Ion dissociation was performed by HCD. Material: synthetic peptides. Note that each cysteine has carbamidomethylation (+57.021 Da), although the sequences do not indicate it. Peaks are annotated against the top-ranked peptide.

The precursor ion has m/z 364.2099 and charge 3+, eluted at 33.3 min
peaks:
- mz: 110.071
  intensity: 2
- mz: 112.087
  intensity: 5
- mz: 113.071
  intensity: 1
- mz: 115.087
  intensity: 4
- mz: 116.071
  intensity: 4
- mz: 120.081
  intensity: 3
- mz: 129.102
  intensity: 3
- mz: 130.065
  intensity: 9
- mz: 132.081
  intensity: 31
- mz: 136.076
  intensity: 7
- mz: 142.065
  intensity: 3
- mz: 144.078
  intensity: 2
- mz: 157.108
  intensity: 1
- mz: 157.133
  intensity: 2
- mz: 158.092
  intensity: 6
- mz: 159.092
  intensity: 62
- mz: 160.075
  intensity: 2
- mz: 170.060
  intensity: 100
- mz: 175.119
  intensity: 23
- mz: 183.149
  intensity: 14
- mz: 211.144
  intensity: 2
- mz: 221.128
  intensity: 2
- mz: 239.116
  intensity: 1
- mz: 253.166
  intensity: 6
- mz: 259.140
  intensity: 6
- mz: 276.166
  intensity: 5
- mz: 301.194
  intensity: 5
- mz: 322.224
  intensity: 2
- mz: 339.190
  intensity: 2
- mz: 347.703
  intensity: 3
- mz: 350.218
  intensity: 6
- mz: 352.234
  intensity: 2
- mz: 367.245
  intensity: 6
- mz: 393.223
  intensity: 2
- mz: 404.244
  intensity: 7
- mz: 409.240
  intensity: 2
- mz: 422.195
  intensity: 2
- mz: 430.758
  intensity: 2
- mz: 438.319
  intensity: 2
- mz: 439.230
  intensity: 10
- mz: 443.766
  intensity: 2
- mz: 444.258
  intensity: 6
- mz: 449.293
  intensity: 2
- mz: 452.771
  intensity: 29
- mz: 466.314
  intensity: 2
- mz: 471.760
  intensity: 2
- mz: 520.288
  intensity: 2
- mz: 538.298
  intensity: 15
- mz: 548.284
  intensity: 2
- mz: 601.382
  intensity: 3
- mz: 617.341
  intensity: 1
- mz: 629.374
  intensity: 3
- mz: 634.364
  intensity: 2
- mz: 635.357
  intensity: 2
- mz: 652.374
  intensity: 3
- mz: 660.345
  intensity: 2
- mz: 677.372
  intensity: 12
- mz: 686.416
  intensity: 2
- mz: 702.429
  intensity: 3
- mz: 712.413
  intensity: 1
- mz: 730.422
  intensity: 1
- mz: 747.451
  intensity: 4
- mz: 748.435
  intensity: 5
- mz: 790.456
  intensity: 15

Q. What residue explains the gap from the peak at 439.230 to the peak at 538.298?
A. The residue mass of valine (V) is 99.068, which matches the gap of 99.068.

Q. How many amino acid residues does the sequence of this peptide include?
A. The peptide is 8 residues long.

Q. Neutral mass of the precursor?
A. Applying (m/z − 1.00728) × 3 yields 1089.608 Da.

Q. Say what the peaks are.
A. 175.119 is y1; 276.166 is y2; 439.230 is y3; 538.298 is y4; 347.703 is y5 2+; 404.244 is y6 2+; 452.771 is y7 2+; 157.108 is y1-H2O; 158.092 is y1-NH3; 259.140 is y2-NH3; 520.288 is y4-H2O; 677.372 is y5-NH3; 339.190 is y5-NH3 2+; 790.456 is y6-NH3; 443.766 is y7-H2O 2+; 444.258 is y7-NH3 2+; 183.149 is int. PL-CO; 211.144 is int. PL; 367.245 is int. PLR; 466.314 is int. PLRV; 629.374 is int. PLRVY; 730.422 is int. PLRVYT; 112.087 is Imm-R-NH3; 136.076 is Imm-Y; 159.092 is Imm-W

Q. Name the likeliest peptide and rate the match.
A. WPLRVYTR
Est. probability: 0.99
Other candidates: nothing close

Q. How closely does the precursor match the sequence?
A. A theoretical m/z of 364.2101 puts the error at -0.4 ppm.

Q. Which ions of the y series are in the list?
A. y1, y2, y3, y4, y5, y6 and y7.

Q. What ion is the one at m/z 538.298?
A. The m/z 538.298 peak is y4, meaning the last 4 residues (VYTR), charge 1+.